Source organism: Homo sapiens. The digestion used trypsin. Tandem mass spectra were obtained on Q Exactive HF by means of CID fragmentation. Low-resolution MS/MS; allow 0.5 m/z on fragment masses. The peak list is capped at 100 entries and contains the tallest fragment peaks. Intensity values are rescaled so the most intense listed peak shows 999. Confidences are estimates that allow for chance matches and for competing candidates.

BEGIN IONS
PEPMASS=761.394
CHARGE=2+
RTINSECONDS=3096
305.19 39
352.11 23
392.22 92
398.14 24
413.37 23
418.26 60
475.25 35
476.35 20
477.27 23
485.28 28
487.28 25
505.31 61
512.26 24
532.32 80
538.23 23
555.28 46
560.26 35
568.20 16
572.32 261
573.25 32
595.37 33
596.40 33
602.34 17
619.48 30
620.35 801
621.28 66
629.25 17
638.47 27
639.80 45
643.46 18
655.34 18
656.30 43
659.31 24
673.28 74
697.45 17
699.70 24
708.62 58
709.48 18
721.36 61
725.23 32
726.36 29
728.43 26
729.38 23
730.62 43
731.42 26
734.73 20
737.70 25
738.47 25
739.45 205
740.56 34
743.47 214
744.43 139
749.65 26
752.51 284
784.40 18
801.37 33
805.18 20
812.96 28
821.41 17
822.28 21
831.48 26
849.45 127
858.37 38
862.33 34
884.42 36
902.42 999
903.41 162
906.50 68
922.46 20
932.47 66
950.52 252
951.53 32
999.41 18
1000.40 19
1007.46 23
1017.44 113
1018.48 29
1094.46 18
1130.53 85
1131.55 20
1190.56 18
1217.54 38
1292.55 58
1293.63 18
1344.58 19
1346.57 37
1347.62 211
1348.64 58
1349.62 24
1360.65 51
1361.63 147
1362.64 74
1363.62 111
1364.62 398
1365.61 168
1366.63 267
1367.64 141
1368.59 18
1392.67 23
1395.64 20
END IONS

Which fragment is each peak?
418.26 -> y4, 475.25 -> y5 +G, 572.32 -> y6 +P, 673.28 -> y7 +T, 801.37 -> y8 +Q, 902.42 -> y9 +T, 1017.44 -> y10 +D, 1130.53 -> y11 +I, 392.22 -> b1 +(tmtpro)-S, 505.31 -> b2 +I, 620.35 -> b3 +D, 721.36 -> b4 +T, 849.45 -> b5 +Q, 950.52 -> b6 +T, 1347.62 -> b11, 555.28 -> y6-NH3, 655.34 -> y7-H2O, 656.30 -> y7-NH3, 884.42 -> y9-H2O, 999.41 -> y10-H2O, 487.28 -> b2-H2O, 602.34 -> b3-H2O, 831.48 -> b5-H2O, 932.47 -> b6-H2O, 477.27 -> a2, 922.46 -> a6, 752.51 -> p-H2O++, 573.25 -> y6 isotope, 621.28 -> b3 isotope, 903.41 -> y9 isotope, 951.53 -> b6 isotope, 1018.48 -> y10 isotope, 1131.55 -> y11 isotope, 1348.64 -> b11 isotope

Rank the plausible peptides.
(tmtpro)-SIDTQTPGGADR 99%

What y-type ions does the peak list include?
y4, y5, y6, y7, y8, y9, y10 and y11.

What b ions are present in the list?
b1, b2, b3, b4, b5, b6 and b11.

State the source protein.
Protein FAM117B (FAM117B, Q6P1L5), residues 391 to 402.

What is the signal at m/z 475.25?
The signal at m/z 475.25 corresponds to y5, namely the last 5 residues (GGADR), charge 1+.